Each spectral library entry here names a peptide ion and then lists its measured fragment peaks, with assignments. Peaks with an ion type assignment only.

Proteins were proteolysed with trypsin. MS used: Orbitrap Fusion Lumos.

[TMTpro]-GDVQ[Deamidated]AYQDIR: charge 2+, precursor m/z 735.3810
175.119 26.7 y1
271.177 5.0 y2-NH3
288.202 100.0 y2
305.215 4.4 intact tag
407.156 3.7 internal YQD
477.262 14.2 b2
705.371 22.8 b4
765.395 6.9 y6
776.408 21.8 b5
939.474 6.6 b6
993.498 25.4 y8
1182.556 26.8 b8
Certainty: high, 98%

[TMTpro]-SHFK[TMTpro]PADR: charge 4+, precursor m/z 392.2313
110.071 39.9 immonium H
120.081 54.2 immonium F
175.119 28.1 y1
229.621 11.8 y4++
256.151 6.9 b2-H2O++
265.156 33.1 b2++
273.120 5.5 y2-NH3
284.124 6.2 internal PAD
305.214 54.6 intact tag
361.183 15.4 y3
364.251 10.6 a1
441.209 14.7 y4-NH3
445.772 29.1 y5++
458.235 100.0 y4
501.310 18.4 a2
511.294 11.7 b2-H2O
519.306 24.8 y6++
529.305 62.1 b2
554.841 2.0 b4++
580.378 4.9 internal FK[TMTpro]
648.380 2.6 a3
676.371 2.2 b3
716.425 2.0 internal K[TMTpro]PAD
Certainty: high, 99%